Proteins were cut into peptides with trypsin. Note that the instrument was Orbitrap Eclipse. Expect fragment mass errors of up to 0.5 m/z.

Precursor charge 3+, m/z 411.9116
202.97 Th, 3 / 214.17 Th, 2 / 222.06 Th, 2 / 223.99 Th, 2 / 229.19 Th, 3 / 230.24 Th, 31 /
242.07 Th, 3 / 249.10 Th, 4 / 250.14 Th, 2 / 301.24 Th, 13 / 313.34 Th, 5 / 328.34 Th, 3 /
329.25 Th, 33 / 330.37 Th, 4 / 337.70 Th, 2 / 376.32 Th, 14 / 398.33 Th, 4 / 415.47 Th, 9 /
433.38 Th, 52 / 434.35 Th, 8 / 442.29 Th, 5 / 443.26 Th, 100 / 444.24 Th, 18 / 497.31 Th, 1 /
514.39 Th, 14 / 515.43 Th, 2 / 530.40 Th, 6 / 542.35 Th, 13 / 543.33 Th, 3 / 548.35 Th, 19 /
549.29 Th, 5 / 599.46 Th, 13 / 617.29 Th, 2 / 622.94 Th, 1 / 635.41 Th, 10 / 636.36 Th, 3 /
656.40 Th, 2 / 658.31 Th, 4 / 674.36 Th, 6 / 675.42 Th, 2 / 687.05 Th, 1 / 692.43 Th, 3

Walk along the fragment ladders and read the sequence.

Given a precursor m/z of 411.9116 and a charge of 3+, the neutral mass equals 1232.713 Da.

y ladder as read from the C-terminus, with water plus a proton (19.018) as the base:
y1 376.32: +357.30 = K(+229.16)
y2 433.38: +57.06 = G
y3 548.35: +114.97 = D
y4 635.41: +87.06 = S
y5 692.43: +57.02 = G
From the last y ion up to MH+: 541.29 = maybe R + R, after taking off the terminal +229.16

Here is the b series, read from the N-terminus and starting from a proton (1.007):
b1 329.25: +328.24 = V with the terminal +229.16
b2 443.26: +114.01 = N
b3 542.35: +99.09 = V
b4 599.46: +57.11 = G

Calculated mass 1232.713 Da; matched peptide [TMT6plex]-VNVGSDGK[TMT6plex].

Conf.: confident
Marked peaks:
a1: 301.24
b1: 329.25
y5-H2O^2: 337.70
y1: 376.32
y2: 433.38
y2 isotope: 434.35
b2: 443.26
b2 isotope: 444.24
a3: 514.39
y3-H2O: 530.40
b3: 542.35
b3 isotope: 543.33
y3: 548.35
y3 isotope: 549.29
b4: 599.46
y4: 635.41
y4 isotope: 636.36
y5-H2O: 674.36
y5-H2O isotope: 675.42
y5: 692.43